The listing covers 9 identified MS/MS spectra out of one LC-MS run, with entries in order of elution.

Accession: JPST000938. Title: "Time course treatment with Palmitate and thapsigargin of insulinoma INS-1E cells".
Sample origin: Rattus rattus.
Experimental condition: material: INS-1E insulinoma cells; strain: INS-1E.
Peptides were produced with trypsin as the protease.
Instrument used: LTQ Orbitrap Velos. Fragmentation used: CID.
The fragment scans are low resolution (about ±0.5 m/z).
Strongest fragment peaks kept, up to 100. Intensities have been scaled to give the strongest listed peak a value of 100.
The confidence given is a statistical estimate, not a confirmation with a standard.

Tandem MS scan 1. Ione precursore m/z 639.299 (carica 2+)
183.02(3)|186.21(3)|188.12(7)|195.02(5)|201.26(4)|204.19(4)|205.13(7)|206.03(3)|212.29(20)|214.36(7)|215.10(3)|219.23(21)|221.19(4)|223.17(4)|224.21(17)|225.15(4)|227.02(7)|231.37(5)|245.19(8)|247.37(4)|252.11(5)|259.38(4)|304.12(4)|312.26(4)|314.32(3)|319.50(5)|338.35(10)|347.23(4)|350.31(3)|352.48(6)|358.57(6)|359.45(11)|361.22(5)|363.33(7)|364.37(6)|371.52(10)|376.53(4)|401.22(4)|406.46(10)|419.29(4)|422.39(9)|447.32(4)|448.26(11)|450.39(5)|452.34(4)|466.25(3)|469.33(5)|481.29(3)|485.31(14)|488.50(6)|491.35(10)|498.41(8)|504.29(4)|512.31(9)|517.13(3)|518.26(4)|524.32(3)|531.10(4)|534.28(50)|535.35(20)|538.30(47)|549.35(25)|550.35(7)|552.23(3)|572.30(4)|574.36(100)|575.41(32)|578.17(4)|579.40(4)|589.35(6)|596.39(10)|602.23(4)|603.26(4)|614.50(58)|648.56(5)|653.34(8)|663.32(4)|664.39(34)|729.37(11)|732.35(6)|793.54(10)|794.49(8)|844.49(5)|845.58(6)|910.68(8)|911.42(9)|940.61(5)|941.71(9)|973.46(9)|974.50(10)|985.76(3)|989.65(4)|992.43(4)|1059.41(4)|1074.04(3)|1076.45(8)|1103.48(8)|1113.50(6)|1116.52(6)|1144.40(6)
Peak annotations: {"338.35": "y2", "406.46": "a1", "485.31": "y3", "549.35": "b2", "550.35": "b2 13C", "596.39": "y4-H2O", "614.50": "y4", "664.39": "b3", "729.37": "y5", "793.54": "b4", "844.49": "y6", "940.61": "b5", "1103.48": "b6"}
First choice: (+304.21)-EDDEFYR
Certainty: 0.98
Close rivals: none found
Calculated mass: 1276.5879 Da
Backbone bonds with an ion: 6 of 6
Source protein: Beta-1,4-galactosyltransferase (B4galt7, A0A0G2K4C0)

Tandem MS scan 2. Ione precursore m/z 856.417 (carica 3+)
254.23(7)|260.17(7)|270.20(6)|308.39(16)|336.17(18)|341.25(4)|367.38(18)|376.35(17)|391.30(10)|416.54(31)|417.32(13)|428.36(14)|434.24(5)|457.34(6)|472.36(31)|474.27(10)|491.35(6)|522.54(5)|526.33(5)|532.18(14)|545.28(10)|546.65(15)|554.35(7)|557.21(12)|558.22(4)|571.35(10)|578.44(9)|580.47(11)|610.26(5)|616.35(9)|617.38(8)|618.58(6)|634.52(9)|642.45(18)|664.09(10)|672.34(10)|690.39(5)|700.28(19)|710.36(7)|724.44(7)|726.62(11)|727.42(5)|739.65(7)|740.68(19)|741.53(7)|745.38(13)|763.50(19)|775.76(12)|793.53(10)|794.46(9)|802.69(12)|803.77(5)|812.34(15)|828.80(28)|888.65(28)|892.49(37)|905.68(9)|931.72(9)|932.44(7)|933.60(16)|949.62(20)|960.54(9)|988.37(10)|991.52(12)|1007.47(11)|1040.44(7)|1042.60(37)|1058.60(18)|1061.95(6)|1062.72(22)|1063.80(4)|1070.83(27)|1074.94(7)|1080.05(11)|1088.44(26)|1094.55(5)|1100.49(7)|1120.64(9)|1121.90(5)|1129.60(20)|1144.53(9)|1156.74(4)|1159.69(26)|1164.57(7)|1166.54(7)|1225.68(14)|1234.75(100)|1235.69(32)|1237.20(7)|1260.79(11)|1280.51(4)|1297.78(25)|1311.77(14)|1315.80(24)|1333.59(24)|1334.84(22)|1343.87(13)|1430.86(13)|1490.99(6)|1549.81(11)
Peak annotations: {"634.52": "y6", "763.50": "y7", "892.49": "y8", "905.68": "a6", "932.44": "y9-NH3", "933.60": "b6", "949.62": "y9", "1062.72": "b7", "1063.80": "b7 13C", "1234.75": "b9", "1235.69": "b9 13C", "1333.59": "y13"}
First choice: (+304.21)-LQAQTSEGDPGTEGEEGTTTVR
Certainty: 0.99
Close rivals: none found
Calculated mass: 2566.2301 Da
Backbone bonds with an ion: 7 of 21
Source protein: RNA methyltransferase (Mepce, G3V656)

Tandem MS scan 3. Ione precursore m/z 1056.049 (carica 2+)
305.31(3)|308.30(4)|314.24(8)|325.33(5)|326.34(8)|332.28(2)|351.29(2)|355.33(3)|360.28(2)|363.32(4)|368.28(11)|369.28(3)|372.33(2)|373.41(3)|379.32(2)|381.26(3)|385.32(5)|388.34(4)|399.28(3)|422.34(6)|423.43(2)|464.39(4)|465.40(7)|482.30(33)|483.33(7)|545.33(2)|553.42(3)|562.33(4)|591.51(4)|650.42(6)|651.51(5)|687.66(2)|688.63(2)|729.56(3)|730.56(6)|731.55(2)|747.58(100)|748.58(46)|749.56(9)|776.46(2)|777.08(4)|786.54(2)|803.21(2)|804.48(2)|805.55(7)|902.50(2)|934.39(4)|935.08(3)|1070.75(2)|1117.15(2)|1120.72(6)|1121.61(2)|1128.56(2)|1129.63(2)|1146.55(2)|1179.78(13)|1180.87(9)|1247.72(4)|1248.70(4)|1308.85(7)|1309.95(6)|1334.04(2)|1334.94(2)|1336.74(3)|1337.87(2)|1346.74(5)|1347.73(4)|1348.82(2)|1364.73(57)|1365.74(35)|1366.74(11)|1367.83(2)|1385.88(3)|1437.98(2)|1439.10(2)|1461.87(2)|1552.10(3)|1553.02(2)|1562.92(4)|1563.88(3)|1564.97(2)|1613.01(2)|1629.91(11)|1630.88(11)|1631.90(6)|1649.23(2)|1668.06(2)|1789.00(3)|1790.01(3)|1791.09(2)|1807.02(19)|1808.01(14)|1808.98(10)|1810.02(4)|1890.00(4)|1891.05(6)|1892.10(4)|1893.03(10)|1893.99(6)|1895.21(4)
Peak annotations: {"314.24": "b3-H2O", "368.28": "y3-NH3", "369.28": "y3-NH3 13C", "385.32": "y3", "464.39": "y4-H2O", "465.40": "y4-NH3", "482.30": "y4", "483.33": "y4 13C", "553.42": "y5", "650.42": "y6", "729.56": "y7-H2O", "730.56": "y7-NH3", "731.55": "y7-NH3 13C", "747.58": "y7", "748.58": "y7 13C", "776.46": "y11²⁺", "1179.78": "y8", "1180.87": "y8 13C", "1308.85": "y9", "1309.95": "y9 13C", "1336.74": "a9", "1346.74": "b9-H2O", "1364.73": "b9", "1365.74": "b9 13C", "1461.87": "b10", "1629.91": "b12", "1630.88": "b12 13C", "1807.02": "b14-NH3", "1808.01": "b14-NH3 13C"}
First choice: (+42.01)-SDSLDNEEK(+304.21)PPAPPLR
Certainty: 0.99
Close rivals: none found
Calculated mass: 2110.0849 Da
Backbone bonds with an ion: 8 of 15
Source protein: Serine/threonine-protein kinase PAK 3 (Pak3, Q62829)

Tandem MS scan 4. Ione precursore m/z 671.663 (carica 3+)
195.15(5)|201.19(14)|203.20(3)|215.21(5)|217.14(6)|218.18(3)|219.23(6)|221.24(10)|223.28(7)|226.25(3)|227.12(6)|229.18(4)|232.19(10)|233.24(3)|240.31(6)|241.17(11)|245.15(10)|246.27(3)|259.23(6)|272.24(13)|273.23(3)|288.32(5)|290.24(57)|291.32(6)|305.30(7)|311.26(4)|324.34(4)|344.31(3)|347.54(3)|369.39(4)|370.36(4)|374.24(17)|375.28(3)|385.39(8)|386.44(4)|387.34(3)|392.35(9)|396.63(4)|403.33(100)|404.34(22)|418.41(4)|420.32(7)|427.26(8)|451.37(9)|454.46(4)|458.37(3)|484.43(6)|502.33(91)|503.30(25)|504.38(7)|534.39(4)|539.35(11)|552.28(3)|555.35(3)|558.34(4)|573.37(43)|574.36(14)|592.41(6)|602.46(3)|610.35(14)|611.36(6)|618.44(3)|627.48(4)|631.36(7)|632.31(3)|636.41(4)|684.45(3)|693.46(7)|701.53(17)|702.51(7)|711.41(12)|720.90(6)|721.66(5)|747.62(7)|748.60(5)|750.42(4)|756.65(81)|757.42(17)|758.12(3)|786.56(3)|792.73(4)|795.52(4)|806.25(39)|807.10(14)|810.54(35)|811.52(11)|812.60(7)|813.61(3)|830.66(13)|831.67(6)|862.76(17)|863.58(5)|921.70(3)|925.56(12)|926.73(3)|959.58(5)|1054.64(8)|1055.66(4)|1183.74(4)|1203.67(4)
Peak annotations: {"272.24": "y2-H2O", "290.24": "y2", "385.39": "y3-H2O", "392.35": "b1", "403.33": "y3", "404.34": "y3 13C", "502.33": "y4", "503.30": "y4 13C", "539.35": "b2", "573.37": "y5", "574.36": "y5 13C", "602.46": "y10²⁺", "610.35": "b3", "611.36": "b3 13C", "684.45": "y6-NH3", "701.53": "y6", "711.41": "b4", "756.65": "b11²⁺", "806.25": "b12²⁺", "810.54": "b5", "830.66": "y7", "831.67": "y7 13C", "862.76": "b13²⁺", "925.56": "b6", "926.73": "b6 13C", "959.58": "y8", "1054.64": "b7", "1055.66": "b7 13C", "1183.74": "b8", "1203.67": "y10"}
First choice: (+304.21)-SM(+15.99)ATVDEEEQAVLDR
Certainty: 0.99
Close rivals: none found
Calculated mass: 2011.9675 Da
Backbone bonds with an ion: 13 of 14

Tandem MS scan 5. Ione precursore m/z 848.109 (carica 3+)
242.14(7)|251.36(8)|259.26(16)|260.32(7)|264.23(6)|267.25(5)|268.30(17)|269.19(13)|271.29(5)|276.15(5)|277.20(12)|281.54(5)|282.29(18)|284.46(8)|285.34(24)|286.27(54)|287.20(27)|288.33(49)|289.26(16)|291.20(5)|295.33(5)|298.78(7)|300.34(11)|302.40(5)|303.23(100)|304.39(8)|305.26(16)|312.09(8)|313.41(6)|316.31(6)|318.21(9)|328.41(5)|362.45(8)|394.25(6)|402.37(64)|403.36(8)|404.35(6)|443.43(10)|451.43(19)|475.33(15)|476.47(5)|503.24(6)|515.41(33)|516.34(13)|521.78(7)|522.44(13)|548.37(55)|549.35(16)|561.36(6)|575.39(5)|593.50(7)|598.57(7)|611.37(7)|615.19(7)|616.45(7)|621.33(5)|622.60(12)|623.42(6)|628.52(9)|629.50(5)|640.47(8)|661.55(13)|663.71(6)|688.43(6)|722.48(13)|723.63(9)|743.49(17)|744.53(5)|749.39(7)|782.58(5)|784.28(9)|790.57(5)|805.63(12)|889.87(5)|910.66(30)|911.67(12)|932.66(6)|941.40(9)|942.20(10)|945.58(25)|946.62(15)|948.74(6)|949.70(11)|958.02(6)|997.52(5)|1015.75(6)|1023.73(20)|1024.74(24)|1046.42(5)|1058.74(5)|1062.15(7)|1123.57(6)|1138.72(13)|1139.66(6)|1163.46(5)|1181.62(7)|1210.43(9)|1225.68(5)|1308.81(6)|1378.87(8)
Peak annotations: {"286.27": "y2-NH3", "303.23": "y2", "402.37": "y3", "403.36": "y3 13C", "475.33": "b2", "476.47": "b2 13C", "515.41": "y4", "516.34": "y4 13C", "628.52": "y5", "629.50": "y5 13C", "743.49": "y6", "744.53": "y6 13C", "782.58": "b4", "910.66": "b5", "911.67": "b5 13C", "945.58": "y8", "946.62": "y8 13C", "958.02": "b15²⁺", "1023.73": "b6", "1058.74": "y9", "1062.15": "b17-H2O²⁺", "1138.72": "b7", "1139.66": "b7 13C", "1225.68": "b8"}
First choice: (+304.21)-GIFC(+57.02)QIDSGSDLTTDLIVQR
Certainty: 0.99
Close rivals: none found
Calculated mass: 2541.3052 Da
Backbone bonds with an ion: 13 of 19
Source protein: Ethanolamine-phosphate cytidylyltransferase (Pcyt2, O88637)

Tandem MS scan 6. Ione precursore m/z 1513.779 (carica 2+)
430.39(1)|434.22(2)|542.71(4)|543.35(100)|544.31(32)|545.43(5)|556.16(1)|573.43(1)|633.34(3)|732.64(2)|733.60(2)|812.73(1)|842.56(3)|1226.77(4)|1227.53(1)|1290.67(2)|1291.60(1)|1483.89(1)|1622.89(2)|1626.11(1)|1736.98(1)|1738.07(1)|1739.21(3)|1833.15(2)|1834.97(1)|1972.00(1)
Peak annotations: {"430.39": "y4", "434.22": "b1", "543.35": "y5", "544.31": "y5 13C", "633.34": "b3", "732.64": "b4", "842.56": "y8", "1736.98": "b13", "1738.07": "b13 13C"}
First choice: (+304.21)-EAQVPYALQTFAIGM(+15.99)EDSPDLLAAR
Certainty: 0.90
Close rivals: none found
Calculated mass: 3025.5373 Da
Backbone bonds with an ion: 7 of 24
Source protein: Asparagine synthetase [glutamine-hydrolyzing] (Asns, P49088)

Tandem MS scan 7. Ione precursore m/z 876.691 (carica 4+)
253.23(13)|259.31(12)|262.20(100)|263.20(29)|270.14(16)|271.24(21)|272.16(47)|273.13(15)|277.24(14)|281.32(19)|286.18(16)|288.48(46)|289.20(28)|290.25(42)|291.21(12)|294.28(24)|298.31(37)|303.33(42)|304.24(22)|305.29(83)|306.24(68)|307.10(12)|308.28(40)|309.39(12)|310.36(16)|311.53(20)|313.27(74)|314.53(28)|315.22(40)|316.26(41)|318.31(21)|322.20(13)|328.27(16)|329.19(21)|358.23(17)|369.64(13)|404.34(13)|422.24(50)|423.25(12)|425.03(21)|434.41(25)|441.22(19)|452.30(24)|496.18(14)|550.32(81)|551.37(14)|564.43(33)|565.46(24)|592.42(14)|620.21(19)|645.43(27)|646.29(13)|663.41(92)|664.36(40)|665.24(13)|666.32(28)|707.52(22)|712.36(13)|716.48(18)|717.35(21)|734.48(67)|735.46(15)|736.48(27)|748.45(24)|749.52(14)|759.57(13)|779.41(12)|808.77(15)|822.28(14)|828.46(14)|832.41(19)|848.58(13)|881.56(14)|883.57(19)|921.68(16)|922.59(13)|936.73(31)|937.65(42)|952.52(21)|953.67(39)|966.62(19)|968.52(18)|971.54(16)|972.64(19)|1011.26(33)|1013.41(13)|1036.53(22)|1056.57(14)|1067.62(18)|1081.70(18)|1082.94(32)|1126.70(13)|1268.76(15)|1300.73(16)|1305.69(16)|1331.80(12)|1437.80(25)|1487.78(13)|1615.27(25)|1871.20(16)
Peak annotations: {"262.20": "y2", "422.24": "y3", "423.25": "y3 13C", "550.32": "y4", "551.37": "y4 13C", "645.43": "y5-H2O", "646.29": "y5-H2O 13C", "663.41": "y5", "664.36": "y5 13C", "716.48": "b7²⁺ or y6-H2O", "734.48": "y6", "735.46": "y6 13C", "881.56": "y7", "936.73": "b11²⁺", "968.52": "y8", "971.54": "y17-H2O²⁺", "1067.62": "b13²⁺", "1081.70": "y9", "1126.70": "b4-H2O", "1268.76": "b17²⁺"}
First choice: (+304.21)-YK(+304.21)DEDGDLITIFDSSDLSFAIQC(+57.02)SR
Certainty: 0.90
Close rivals: none found
Calculated mass: 3502.7387 Da
Backbone bonds with an ion: 10 of 24
Source protein: RCG52996, isoform CRA_a (Tfg, Q6AYR1)

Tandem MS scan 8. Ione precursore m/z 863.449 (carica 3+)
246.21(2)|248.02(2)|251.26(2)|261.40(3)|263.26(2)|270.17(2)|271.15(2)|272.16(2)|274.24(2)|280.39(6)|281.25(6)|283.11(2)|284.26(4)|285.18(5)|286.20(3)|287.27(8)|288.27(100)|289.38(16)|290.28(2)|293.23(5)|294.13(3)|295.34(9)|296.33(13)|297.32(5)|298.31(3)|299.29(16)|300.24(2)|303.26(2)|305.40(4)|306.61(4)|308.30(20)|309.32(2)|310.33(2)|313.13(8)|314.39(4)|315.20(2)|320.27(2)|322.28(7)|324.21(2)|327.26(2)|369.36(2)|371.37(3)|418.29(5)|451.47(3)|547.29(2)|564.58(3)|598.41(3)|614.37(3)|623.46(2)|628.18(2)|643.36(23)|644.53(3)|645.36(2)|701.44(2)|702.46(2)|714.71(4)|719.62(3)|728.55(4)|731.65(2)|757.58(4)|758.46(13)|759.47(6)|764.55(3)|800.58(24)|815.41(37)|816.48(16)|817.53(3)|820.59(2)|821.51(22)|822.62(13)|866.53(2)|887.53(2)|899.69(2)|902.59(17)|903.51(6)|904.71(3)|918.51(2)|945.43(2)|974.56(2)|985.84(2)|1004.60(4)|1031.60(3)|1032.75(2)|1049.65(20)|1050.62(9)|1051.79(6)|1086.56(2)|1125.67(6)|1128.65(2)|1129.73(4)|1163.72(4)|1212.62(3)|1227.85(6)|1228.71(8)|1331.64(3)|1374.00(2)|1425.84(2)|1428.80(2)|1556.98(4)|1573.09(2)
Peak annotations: {"288.27": "y2", "418.29": "b1", "643.36": "y5", "644.53": "y5 13C", "758.46": "y6", "759.47": "y6 13C", "815.41": "y7", "816.48": "y7 13C", "821.51": "b4", "822.62": "b4 13C", "902.59": "y8", "903.51": "y8 13C", "918.51": "b5", "1031.60": "y9-H2O", "1049.65": "y9", "1050.62": "y9 13C", "1128.65": "b7", "1227.85": "b8"}
First choice: (+304.21)-LC(+57.02)DQPPLVQAIFSGDPEEIR
Certainty: 0.99
Close rivals: none found
Calculated mass: 2587.3259 Da
Backbone bonds with an ion: 11 of 19

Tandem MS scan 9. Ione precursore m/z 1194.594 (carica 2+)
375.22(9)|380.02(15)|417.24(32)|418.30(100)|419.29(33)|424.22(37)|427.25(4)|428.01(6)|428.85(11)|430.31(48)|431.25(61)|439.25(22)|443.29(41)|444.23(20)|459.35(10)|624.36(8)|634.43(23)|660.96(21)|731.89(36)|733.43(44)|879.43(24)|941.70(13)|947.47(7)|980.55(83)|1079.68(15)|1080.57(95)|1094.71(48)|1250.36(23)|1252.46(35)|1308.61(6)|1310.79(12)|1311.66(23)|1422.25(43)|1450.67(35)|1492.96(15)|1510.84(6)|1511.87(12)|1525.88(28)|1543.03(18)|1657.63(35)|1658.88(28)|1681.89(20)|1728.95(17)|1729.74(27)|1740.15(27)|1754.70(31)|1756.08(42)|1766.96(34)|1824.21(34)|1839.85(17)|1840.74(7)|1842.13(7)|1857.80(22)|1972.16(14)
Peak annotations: {"375.22": "y3-NH3", "418.30": "b1", "419.29": "b1 13C", "634.43": "y5", "733.43": "y6", "1080.57": "y9", "1308.61": "b9", "1310.79": "y11", "1510.84": "y13", "1657.63": "y14", "1728.95": "y15", "1754.70": "b13", "1839.85": "y16-H2O", "1857.80": "y16"}
First choice: (+304.21)-ILEAFAEDDSLFVQNC(+57.02)GR
Certainty: 0.99
Close rivals: none found
Calculated mass: 2387.1734 Da
Backbone bonds with an ion: 9 of 17